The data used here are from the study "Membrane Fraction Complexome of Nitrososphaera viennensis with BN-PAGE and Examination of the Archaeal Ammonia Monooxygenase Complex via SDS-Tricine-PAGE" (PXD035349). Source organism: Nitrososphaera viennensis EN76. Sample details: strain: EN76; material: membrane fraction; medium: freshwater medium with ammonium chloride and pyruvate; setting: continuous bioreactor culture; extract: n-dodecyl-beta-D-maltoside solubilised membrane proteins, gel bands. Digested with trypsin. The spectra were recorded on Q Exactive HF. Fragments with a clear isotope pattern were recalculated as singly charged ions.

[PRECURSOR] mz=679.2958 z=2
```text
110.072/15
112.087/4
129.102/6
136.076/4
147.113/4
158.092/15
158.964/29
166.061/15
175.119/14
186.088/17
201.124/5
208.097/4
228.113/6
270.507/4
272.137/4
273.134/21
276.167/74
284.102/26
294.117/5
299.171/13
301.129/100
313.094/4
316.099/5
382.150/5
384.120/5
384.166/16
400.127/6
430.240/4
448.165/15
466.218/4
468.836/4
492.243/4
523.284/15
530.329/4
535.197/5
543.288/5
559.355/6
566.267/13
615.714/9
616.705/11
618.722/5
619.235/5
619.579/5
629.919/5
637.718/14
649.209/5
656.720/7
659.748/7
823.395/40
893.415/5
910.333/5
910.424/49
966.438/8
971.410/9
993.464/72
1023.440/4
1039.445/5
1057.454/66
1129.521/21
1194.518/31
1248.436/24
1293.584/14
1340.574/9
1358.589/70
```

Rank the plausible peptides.
YHM(ox)SPFSTDTR (99%)

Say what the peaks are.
{"110.072": "imm. H", "112.087": "imm. R-NH3", "136.076": "imm. Y", "158.092": "y1-NH3", "175.119": "y1", "273.134": "a2", "276.167": "y2", "301.129": "b2", "384.166": "b3-CH4SO", "448.165": "b3", "492.243": "y4", "535.197": "b4", "823.395": "y7", "910.424": "y8", "993.464": "y9-CH4SO", "1039.445": "y9-H2O", "1057.454": "y9", "1194.518": "y10"}

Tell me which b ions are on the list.
b2, b3 and b4.

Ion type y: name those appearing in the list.
y1, y2, y4, y7, y8, y9 and y10.